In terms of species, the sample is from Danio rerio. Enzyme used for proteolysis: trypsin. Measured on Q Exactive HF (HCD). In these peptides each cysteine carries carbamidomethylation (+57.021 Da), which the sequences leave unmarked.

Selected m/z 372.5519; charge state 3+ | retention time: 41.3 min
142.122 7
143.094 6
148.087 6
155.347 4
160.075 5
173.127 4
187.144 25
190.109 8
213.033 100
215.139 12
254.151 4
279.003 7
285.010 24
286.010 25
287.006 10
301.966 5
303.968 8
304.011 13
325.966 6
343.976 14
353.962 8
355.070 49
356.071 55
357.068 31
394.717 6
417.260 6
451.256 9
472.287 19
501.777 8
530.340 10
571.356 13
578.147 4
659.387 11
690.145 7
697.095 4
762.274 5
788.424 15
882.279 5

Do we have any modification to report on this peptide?
Modifications to report: none.

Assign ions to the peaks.
* 417.260 = y3
* 530.340 = y4
* 659.387 = y5
* 788.424 = y6
* 394.717 = y6^2
* 451.256 = y7^2
* 501.777 = y8^2
* 215.139 = b2
* 187.144 = a2

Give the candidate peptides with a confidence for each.
1. LTLEELNRK - 99%

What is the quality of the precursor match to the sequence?
The error is -0.7 ppm relative to the theoretical m/z of 372.5522.

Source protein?
Sodium/potassium-transporting ATPase subunit alpha-1b isoform X1 (atp1a1b, A0AC58GEZ4), residues 47 to 55.

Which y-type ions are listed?
y3, y4, y5, y6, y7 and y8.

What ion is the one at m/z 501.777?
m/z 501.777 corresponds to y8^2, i.e. the last 8 residues (TLEELNRK), charge 2+.